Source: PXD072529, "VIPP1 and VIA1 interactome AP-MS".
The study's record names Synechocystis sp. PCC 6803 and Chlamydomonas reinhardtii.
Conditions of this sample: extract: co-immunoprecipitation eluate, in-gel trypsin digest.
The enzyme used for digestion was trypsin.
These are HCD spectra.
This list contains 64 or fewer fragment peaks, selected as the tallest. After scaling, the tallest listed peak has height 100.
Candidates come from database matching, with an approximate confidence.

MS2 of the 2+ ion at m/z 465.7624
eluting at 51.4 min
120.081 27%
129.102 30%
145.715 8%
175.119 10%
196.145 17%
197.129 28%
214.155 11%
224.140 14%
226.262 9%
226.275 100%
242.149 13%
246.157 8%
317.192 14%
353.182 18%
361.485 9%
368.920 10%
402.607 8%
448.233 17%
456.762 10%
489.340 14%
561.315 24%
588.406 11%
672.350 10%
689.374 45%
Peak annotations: {"175.119": "y1", "246.157": "y2", "317.192": "y3", "448.233": "y4", "561.315": "y5", "689.374": "y6", "242.149": "b2", "672.350": "y6-NH3", "224.140": "b2-H2O", "353.182": "b3-NH3", "214.155": "a2", "456.762": "p-H2O++"}
Candidate: QLQLMAAR [0.99]
Chemical formula: C39H71N13O11S | Error: -1.5 ppm | Explained intensity: 42% | Backbone bonds with an ion: 6 of 7 | Source protein: Low-CO2 inducible protein LCIC (LciC, Q75NZ1) | Protein positions: 342-349 | Protein's organism: Chlamydomonas reinhardtii | Observed mass: 929.510 Da | Order not shown by the fragments: Q1-L2